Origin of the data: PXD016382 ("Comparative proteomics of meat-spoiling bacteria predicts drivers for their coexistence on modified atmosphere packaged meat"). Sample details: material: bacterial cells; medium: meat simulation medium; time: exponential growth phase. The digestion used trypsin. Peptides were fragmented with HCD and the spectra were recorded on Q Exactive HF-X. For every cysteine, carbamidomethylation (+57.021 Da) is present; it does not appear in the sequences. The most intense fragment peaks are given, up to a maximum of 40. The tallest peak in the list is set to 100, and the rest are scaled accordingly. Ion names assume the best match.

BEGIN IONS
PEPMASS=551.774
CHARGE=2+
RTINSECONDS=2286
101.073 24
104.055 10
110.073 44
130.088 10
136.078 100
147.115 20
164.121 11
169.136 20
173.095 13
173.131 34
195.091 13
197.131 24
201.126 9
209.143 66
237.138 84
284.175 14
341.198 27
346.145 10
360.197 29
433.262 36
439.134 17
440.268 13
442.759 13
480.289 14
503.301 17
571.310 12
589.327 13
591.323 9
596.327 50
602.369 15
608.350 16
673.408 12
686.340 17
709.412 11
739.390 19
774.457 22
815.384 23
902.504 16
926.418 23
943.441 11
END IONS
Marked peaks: 104.055 = immonium M, 130.088 = y1-NH3, 136.078 = immonium Y, 147.115 = y1, 173.095 = a2, 346.145 = b3-H2O, 480.289 = y4, 591.323 = y5-NH3, 608.350 = y5, 739.390 = y6
Top candidate: EAYMQYAVK
Chance of being right: 0.99
Modified residues: none
Calculated monoisotopic mass: 1101.5165 Da
Matched intensity: 23%
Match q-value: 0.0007
Species: Carnobacterium divergens
Observed mass: 1101.533 Da
Stretches of unproven order: E1-Y3, Y6-V8